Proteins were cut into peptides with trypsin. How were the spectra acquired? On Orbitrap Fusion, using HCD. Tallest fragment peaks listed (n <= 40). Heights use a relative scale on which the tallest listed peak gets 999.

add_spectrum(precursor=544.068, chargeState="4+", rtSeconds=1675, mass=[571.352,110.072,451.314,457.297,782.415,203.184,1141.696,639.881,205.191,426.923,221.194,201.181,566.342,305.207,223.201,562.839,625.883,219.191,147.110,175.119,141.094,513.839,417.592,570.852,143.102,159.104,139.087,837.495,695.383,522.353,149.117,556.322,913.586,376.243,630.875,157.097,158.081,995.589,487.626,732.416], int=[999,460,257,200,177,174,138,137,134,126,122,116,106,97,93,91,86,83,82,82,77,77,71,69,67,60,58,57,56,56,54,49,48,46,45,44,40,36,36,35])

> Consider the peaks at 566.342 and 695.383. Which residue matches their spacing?
The gap amounts to 129.041; the matching residue is glutamate (E) at residue mass 129.043.

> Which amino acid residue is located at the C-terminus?
Lysine, i.e. K.

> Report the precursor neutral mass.
It comes to 2172.243 Da, via (m/z − 1.00728) × 4.

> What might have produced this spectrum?
RK[iTRAQ8plex]PLNIDHLSEDK[iTRAQ8plex] - high, 99%

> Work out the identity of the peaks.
[(110.072, "imm(H)"), (426.923, "b8^3"), (451.314, "y1"), (457.297, "b5^2"), (513.839, "b6^2"), (562.839, "b7-NH3^2"), (566.342, "y2"), (571.352, "b7^2"), (630.875, "b8-H2O^2"), (639.881, "b8^2"), (695.383, "y3"), (782.415, "y4"), (913.586, "b5"), (1141.696, "b7")]

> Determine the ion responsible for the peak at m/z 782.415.
Identity of m/z 782.415: y4 - the last 4 residues (SEDK), charge 1+.